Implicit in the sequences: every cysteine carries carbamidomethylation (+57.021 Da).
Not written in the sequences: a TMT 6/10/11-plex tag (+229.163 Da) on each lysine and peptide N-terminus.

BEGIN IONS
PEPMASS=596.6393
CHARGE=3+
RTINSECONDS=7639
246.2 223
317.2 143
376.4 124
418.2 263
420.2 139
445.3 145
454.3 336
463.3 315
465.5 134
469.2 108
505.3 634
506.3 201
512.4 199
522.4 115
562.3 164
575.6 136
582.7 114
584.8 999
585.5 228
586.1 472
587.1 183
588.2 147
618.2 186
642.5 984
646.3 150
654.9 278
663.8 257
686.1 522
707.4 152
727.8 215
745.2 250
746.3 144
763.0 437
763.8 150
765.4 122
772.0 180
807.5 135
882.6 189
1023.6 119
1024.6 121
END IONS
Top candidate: TN(+0.98)AEVYDFLSTAAR
Match confidence: good, 85%
Mods: deamidation on N2
Formula: C76[13C]4H123N18[15N]O27
Theoretical neutral mass: 1786.8940 Da
Matched intensity: 50%
Neutral mass: 1786.896 Da
Residues whose order the peaks leave open: T1-E4, Y6-D7
Peak identities:
ion	m/z
y2	246.2
y3	317.2
y4	418.2
y5	505.3
y5 iso1	506.3
b7++	512.4
y9++	522.4
b8++	586.1
y6 or a4	618.2
b9++	642.5
b4	646.3
b10++	686.1
b12-H2O++	763.0
y7	765.4
b12++	772.0
b13++	807.5
b7	1023.6

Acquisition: Sample species: Paratrimastix pyriformis. The sample: material: cells; tmt channels: differential centrifugation subcellular fractions (LOPIT). Enzyme used for proteolysis: trypsin. Fragment spectra were generated by CID and measured on Orbitrap Fusion. Expect fragment mass errors of up to 0.5 m/z.